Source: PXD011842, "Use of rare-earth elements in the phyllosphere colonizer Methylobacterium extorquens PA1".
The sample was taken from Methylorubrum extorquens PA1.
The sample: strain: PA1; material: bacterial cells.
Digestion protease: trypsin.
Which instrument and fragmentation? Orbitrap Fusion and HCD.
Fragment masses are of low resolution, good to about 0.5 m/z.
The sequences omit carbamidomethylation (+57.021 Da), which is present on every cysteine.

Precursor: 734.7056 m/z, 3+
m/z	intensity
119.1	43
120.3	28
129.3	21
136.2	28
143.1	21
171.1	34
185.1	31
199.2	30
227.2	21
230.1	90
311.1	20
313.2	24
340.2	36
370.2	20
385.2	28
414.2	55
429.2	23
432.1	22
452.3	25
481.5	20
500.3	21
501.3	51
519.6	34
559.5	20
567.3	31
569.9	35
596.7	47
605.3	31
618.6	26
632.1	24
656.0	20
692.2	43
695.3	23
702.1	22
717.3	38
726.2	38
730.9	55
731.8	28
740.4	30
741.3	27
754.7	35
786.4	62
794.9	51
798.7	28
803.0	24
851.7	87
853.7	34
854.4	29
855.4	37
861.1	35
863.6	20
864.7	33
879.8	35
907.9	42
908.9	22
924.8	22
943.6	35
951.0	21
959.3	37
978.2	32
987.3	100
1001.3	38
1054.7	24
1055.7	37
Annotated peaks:
y18^2 987.3
b2 230.1
y15^2 851.7
y13^2 730.9
y14^2 794.9
b5 501.3
y16^2 907.9
y9 1001.3
y7 717.3
y17^2 943.6
y8 864.7
y12^2 695.3
y4 432.1
b4-H2O 370.2
Rank 1: TQSALLQAMQEHFVSVAGER
Confidence: confident
Calculated monoisotopic mass: 2201.0899 Da
Error: +2.3 ppm
Explained intensity: 31%
Order taken from the database: T1-Q2, M9-E11, V14-V16, A17-R20